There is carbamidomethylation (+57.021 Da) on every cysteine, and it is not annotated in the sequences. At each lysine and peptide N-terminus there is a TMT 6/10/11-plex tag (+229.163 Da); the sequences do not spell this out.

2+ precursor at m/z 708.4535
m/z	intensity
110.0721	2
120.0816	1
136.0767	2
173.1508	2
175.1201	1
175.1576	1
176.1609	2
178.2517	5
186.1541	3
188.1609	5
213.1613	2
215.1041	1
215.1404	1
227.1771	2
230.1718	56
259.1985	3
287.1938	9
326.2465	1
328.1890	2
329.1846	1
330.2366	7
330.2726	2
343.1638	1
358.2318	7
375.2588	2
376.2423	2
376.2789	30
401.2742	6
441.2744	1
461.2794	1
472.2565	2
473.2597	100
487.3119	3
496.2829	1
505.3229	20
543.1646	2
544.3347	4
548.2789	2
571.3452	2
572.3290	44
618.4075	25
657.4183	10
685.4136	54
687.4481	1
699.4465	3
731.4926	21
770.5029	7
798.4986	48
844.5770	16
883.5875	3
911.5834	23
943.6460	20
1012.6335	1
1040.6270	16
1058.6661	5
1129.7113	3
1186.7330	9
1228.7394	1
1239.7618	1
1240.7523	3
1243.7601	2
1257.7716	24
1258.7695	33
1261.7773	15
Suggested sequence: GADVLLLEK
Assignment confidence: weak, 60%
Alternative assignments: GADVIILEK (very weak, 35%)
These differ only by I and L, which have the same mass.
Observed mass: 1414.892 Da
Ion assignments for the first candidate: 213.1613 -> int(VL), 215.1041 -> int(DV), 227.1771 -> int(LL), 230.1718 -> intact tag, 259.1985 -> a1, 287.1938 -> b1, 326.2465 -> int(VLL), 328.1890 -> int(DVL), 330.2366 -> a2, 358.2318 -> b2, 376.2789 -> y1, 441.2744 -> int(DVLL), 473.2597 -> b3, 487.3119 -> y2-H2O, 505.3229 -> y2, 544.3347 -> a4, 572.3290 -> b4, 618.4075 -> y3, 657.4183 -> a5, 685.4136 -> b5, 699.4465 -> prec-H2O 2+, 731.4926 -> y4, 770.5029 -> a6, 798.4986 -> b6, 844.5770 -> y5, 883.5875 -> a7, 911.5834 -> b7, 943.6460 -> y6, 1012.6335 -> a8, 1040.6270 -> b8, 1058.6661 -> y7, 1129.7113 -> y8

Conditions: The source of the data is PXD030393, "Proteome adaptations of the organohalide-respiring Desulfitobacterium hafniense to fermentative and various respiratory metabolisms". Source organism: Desulfitobacterium hafniense DCB-2. Experimental condition: strain: DCB-2; material: cells; extract: OFF-Gel peptide fraction; fraction: 02. Peptides were generated by digestion with trypsin. Instrument: Orbitrap Fusion Lumos (fragmentation by HCD).